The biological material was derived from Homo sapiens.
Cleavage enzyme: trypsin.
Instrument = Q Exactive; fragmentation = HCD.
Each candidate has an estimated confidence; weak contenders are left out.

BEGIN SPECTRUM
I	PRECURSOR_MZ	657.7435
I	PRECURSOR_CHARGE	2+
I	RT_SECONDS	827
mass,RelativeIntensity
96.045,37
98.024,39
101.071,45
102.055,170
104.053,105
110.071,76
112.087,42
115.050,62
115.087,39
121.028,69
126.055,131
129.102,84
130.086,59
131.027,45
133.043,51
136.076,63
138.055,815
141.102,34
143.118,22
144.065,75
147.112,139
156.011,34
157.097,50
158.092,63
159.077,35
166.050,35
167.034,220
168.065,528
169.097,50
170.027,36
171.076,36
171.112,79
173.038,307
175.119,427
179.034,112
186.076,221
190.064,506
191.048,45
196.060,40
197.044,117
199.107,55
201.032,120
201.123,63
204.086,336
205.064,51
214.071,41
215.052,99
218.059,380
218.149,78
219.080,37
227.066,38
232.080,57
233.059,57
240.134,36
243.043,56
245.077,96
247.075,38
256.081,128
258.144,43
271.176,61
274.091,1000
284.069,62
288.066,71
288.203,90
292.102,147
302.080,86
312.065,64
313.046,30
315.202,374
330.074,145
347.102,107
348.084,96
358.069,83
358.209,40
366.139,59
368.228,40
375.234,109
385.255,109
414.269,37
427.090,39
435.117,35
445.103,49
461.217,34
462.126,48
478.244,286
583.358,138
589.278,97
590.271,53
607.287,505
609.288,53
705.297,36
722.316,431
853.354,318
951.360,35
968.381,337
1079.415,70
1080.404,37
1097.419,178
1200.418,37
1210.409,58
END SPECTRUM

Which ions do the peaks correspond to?
175.119 y1, 288.203 y2, 375.234 y3, 478.244 y4, 607.287 y5, 722.316 y6, 853.354 y7, 968.381 y8, 1097.419 y9, 218.059 b2, 347.102 b3, 462.126 b4, 158.092 y1-17, 271.176 y2-17, 358.209 y3-17, 461.217 y4-17, 589.278 y5-18, 951.360 y8-17, 1079.415 y9-18, 1080.404 y9-17, 201.032 b2-17, 330.074 b3-17, 445.103 b4-17, 190.064 a2, 348.084 int CED, 435.117 int DECS, 102.055 imm E, 104.053 imm M, 112.087 imm R-17

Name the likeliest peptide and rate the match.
{"NCEDMDECSIR": "confident, 99%"}

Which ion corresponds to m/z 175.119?
What appears at m/z 175.119 is y1, namely the last residue (R), charge 1+.

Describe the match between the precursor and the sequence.
+2.9 ppm, based on a calculated m/z of 657.7416.

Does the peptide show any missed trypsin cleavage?
There are none.

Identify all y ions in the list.
y1, y2, y3, y4, y5, y6, y7, y8 and y9.